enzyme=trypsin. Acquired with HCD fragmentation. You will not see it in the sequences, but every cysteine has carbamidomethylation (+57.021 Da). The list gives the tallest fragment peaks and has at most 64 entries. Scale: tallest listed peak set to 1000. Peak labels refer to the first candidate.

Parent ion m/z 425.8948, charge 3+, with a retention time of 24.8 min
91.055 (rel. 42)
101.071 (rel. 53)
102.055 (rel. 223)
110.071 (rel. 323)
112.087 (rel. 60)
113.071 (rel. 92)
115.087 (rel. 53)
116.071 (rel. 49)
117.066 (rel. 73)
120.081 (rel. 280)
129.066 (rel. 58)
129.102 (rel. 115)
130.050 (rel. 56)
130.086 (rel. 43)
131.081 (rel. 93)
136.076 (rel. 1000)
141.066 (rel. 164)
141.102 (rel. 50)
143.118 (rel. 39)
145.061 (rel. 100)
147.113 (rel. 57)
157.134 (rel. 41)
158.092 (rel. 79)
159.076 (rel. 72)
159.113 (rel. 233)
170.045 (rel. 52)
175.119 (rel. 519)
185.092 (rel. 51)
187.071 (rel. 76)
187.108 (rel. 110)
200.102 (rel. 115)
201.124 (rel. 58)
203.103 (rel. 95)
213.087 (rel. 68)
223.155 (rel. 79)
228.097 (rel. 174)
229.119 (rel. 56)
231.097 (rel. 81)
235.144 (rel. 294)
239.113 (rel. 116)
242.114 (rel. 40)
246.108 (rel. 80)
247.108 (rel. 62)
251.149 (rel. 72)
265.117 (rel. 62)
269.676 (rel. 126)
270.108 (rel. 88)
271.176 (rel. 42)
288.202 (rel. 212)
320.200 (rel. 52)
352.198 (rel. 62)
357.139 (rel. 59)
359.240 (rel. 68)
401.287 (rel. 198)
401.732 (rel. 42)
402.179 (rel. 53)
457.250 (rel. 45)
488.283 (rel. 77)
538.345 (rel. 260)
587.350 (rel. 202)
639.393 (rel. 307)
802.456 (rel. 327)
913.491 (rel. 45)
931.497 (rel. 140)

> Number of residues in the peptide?
Residues: 11.

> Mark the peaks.
102.06	immonium E
110.07	immonium H
112.09	immonium R-NH3
117.07	internal SG-CO
131.08	internal GT-CO
136.08	immonium Y
141.07	internal GT-H2O
145.06	internal SG
158.09	y1-NH3
159.08	internal GT
159.11	a2
175.12	y1
187.11	b2
203.10	internal TE-CO
213.09	internal TE-H2O
223.16	internal HI-CO
228.10	internal SGT-H2O
231.10	internal TE
239.11	internal TH
246.11	internal SGT
247.11	internal YT-H2O
251.15	internal HI
265.12	internal YT
269.68	y4++
271.18	y2-NH3
288.20	y2
320.20	y5++
352.20	internal THI
401.29	y3
401.73	y6++
402.18	internal YTH
457.25	y7-H2O++
538.35	y4
639.39	y5
802.46	y6
913.49	y7-H2O
931.50	y7

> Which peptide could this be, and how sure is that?
VSGTEYTHILR (prob. 0.99)